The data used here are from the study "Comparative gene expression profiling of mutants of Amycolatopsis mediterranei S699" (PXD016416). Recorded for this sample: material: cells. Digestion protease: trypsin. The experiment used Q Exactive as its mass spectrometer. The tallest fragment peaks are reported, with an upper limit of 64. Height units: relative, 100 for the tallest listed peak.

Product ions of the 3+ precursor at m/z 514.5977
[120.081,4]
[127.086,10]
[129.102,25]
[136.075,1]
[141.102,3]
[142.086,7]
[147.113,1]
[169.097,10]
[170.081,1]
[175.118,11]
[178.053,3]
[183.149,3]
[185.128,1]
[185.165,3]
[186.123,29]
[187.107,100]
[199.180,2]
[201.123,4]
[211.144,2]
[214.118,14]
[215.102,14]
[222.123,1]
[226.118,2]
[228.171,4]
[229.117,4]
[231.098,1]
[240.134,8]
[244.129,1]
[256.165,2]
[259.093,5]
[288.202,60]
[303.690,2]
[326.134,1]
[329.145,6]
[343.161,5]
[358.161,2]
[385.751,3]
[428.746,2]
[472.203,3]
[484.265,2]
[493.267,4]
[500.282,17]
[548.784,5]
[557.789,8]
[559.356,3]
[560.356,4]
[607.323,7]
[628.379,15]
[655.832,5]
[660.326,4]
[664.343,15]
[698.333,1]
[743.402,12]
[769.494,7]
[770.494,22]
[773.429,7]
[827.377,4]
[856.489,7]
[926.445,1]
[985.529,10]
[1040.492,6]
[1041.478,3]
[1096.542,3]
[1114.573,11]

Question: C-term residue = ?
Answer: The residue is arginine (R).

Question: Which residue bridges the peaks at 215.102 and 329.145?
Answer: They sit 114.043 apart, and that matches asparagine (N) (residue mass 114.043).

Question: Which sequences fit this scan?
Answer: DVNVEELDKPDLR 99%

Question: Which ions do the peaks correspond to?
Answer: y1 at 175.118 | int. VN-CO at 186.123 | a2 at 187.107 | int. VE-CO at 201.123 | int. VN at 214.118 | b2 at 215.102 | int. VE at 229.117 | int. EE-CO at 231.098 | int. DK at 244.129 | int. EE at 259.093 | y2 at 288.202 | b3 at 329.145 | int. NVE at 343.161 | int. VEE at 358.161 | y7^2 at 428.746 | int. NVEE at 472.203 | y8-H2O^2 at 484.265 | y8^2 at 493.267 | y4 at 500.282 | y9-H2O^2 at 548.784 | y9^2 at 557.789 | y10^2 at 607.323 | y5 at 628.379 | y11-NH3^2 at 655.832 | y11^2 at 664.343 | y6 at 743.402 | y7 at 856.489 | y8 at 985.529 | y9 at 1114.573

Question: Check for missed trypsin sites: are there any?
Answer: It has none.

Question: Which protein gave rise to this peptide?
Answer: Uncharacterized protein (RAM_09970, A0A9R0U7B3), residues 86 to 98.